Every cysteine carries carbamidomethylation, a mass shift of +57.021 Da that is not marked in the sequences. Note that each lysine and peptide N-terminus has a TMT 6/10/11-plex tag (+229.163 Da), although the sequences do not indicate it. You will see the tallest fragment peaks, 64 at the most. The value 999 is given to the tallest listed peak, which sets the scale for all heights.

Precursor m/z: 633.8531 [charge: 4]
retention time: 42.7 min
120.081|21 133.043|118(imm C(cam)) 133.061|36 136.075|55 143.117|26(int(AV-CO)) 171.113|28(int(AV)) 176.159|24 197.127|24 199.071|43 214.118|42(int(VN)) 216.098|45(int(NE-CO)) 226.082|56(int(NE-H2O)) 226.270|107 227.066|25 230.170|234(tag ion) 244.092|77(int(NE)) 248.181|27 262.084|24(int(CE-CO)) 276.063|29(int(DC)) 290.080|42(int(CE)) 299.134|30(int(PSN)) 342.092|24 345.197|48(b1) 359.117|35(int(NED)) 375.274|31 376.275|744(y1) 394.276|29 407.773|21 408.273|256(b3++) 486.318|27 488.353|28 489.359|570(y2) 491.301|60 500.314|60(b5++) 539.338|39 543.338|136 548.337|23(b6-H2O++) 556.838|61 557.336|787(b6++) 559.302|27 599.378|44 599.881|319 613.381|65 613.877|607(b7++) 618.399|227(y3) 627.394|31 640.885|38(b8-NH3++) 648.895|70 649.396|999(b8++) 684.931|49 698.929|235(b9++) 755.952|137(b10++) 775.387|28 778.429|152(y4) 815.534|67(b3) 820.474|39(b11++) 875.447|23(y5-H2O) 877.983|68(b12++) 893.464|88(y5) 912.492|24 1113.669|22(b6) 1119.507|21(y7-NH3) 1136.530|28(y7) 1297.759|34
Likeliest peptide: DLKPSNLAVNEDCELK
Match confidence: near certain
Modified residues: only the fixed ones; Formula: C101[13C]12H189N24[15N]3O35S; Calculated mass: 2531.3874 Da; Mass error: -1.6 ppm; Bonds covered: 13 of 15; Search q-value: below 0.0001; Organism: Homo sapiens; Order not fixed by the main ion series: L2-K3, P4-S5

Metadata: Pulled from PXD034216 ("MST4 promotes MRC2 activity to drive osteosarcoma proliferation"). Species of origin: Homo sapiens. Recorded for this sample: strain: SaOS-2; material: osteosarcoma cells; tmt mix: MST4 overexpression and empty vector control, three replicates each. Proteins were subjected to digestion with trypsin. Spectra were acquired by HCD fragmentation; the instrument was Orbitrap Fusion.